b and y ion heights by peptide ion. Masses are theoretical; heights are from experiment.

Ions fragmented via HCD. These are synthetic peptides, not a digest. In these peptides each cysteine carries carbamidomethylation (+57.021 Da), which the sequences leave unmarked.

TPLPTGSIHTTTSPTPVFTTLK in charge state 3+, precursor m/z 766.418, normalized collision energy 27
mz 147.113 intensity 4 = y1
mz 199.108 intensity 50 = b2
mz 260.197 intensity 4 = y2
mz 312.192 intensity 73 = b3
mz 361.245 intensity 4 = y3
mz 403.245 intensity 9 = y7^2
mz 409.245 intensity 3 = b4
mz 452.748 intensity 16 = b9^2
mz 462.292 intensity 5 = y4
mz 502.295 intensity 12 = y9^2
mz 503.272 intensity 17 = b10^2
mz 510.292 intensity 2 = b5
mz 545.811 intensity 4 = y10^2
mz 553.796 intensity 10 = b11^2
mz 567.314 intensity 1 = b6
mz 604.320 intensity 7 = b12^2
mz 609.361 intensity 6 = y5
mz 646.858 intensity 1 = y12^2
mz 647.836 intensity 10 = b13^2
mz 654.346 intensity 1 = b7
mz 696.362 intensity 1 = b14^2
mz 697.382 intensity 1 = y13^2
mz 746.886 intensity 5 = b15^2
mz 765.912 intensity 7 = y14^2
mz 767.430 intensity 4 = b8
mz 795.412 intensity 3 = b16^2
mz 805.482 intensity 18 = y7
mz 822.454 intensity 1 = y15^2
mz 844.946 intensity 2 = b17^2
mz 865.970 intensity 1 = y16^2
mz 894.481 intensity 4 = y17^2
mz 904.489 intensity 3 = b9
mz 906.529 intensity 3 = y8
mz 918.481 intensity 1 = b18^2
mz 945.004 intensity 7 = y18^2
mz 969.004 intensity 1 = b19^2
mz 993.531 intensity 100 = y19^2
mz 1003.582 intensity 29 = y9
mz 1050.073 intensity 16 = y20^2
mz 1090.614 intensity 12 = y10
mz 1098.599 intensity 2 = y21^2
mz 1106.584 intensity 1 = b11
mz 1191.662 intensity 8 = y11
mz 1207.632 intensity 1 = b12
mz 1292.710 intensity 7 = y12
mz 1294.664 intensity 3 = b13
mz 1393.757 intensity 4 = y13
mz 1492.764 intensity 1 = b15
mz 1530.816 intensity 1 = y14

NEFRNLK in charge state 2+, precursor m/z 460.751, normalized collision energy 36
mz 147.113 intensity 55 = y1
mz 244.093 intensity 19 = b2
mz 260.197 intensity 13 = y2
mz 339.208 intensity 15 = y5^2
mz 374.240 intensity 6 = y3
mz 391.161 intensity 2 = b3
mz 403.730 intensity 10 = y6^2
mz 530.341 intensity 19 = y4
mz 547.262 intensity 29 = b4
mz 661.305 intensity 48 = b5
mz 677.409 intensity 100 = y5
mz 774.389 intensity 10 = b6
mz 806.452 intensity 30 = y6

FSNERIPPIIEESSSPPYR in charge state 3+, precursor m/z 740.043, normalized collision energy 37
mz 175.119 intensity 33 = y1
mz 235.108 intensity 6 = b2
mz 266.648 intensity 17 = y4^2
mz 374.193 intensity 5 = b6^2
mz 422.719 intensity 39 = b7^2
mz 435.235 intensity 25 = y3
mz 471.246 intensity 45 = b8^2
mz 527.788 intensity 11 = b9^2
mz 532.288 intensity 100 = y4
mz 619.320 intensity 42 = y5
mz 634.294 intensity 41 = b5
mz 706.352 intensity 51 = y6
mz 736.375 intensity 5 = y13^2
mz 747.378 intensity 37 = b6
mz 793.384 intensity 78 = y7
mz 844.431 intensity 5 = b7
mz 922.427 intensity 50 = y8
mz 1036.026 intensity 5 = y18^2
mz 1051.469 intensity 43 = y9
mz 1054.568 intensity 80 = b9
mz 1164.553 intensity 20 = y10
mz 1167.652 intensity 19 = b10
mz 1296.695 intensity 7 = b11

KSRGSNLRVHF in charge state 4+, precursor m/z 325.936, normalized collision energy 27
mz 166.086 intensity 38 = y1
mz 300.510 intensity 1 = b8^3
mz 303.145 intensity 5 = y2
mz 315.670 intensity 1 = b6^2
mz 336.203 intensity 1 = y5^2
mz 362.537 intensity 2 = y9^3
mz 372.212 intensity 2 = b7^2
mz 379.220 intensity 2 = b10^3
mz 391.548 intensity 100 = y10^3
mz 393.224 intensity 1 = y6^2
mz 402.214 intensity 2 = y3
mz 429.257 intensity 1 = b4
mz 450.262 intensity 10 = b8^2
mz 465.251 intensity 3 = y8^2
mz 499.796 intensity 2 = b9^2
mz 516.289 intensity 1 = b5
mz 558.315 intensity 2 = y4
mz 671.399 intensity 1 = y5
mz 743.416 intensity 1 = b7

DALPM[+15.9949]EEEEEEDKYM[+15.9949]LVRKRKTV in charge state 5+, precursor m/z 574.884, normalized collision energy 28
mz 118.086 intensity 37 = y1
mz 187.071 intensity 77 = b2
mz 211.147 intensity 6 = y5^3
mz 219.134 intensity 9 = y2
mz 300.155 intensity 43 = b3
mz 397.208 intensity 27 = b4
mz 479.962 intensity 15 = y11^3
mz 518.305 intensity 19 = y12^3
mz 561.319 intensity 34 = y13^3
mz 604.333 intensity 71 = y14^3
mz 647.347 intensity 85 = y15^3
mz 655.392 intensity 26 = y10^2
mz 690.361 intensity 100 = y16^3
mz 719.440 intensity 12 = y11^2
mz 733.376 intensity 45 = y17^3
mz 776.390 intensity 43 = y18^3
mz 825.402 intensity 15 = y19^3
mz 841.475 intensity 17 = y13^2
mz 905.996 intensity 10 = y14^2